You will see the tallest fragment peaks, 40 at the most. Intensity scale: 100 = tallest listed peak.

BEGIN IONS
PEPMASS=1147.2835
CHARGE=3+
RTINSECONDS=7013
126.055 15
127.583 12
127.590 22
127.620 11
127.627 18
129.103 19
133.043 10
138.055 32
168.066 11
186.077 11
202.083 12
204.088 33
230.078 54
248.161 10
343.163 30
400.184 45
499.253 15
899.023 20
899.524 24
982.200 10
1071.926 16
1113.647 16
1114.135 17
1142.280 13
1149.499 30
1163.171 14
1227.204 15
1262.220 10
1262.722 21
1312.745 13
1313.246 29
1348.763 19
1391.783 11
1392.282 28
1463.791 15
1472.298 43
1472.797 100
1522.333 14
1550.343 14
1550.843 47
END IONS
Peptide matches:
1. NDLGVC(cam)SATAQVTVLDKPSRPEKPLTVSDITK, 0.60
Measured neutral mass: 3438.829 Da
Peak labels: y2 at 248.161; b2 at 230.078; b3 at 343.163; b4 at 400.184; b5 at 499.253; y1-H2O at 129.103; a2 at 202.083; immonium C(cam) at 133.043

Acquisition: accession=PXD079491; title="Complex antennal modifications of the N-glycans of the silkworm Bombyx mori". Biological source: Bombyx mori. Experimental condition: extract: HILIC glycopeptide enrichment, trypsin in-solution digest. The digesting enzyme was trypsin. The spectra come from Q Exactive HF, and fragmentation was by HCD.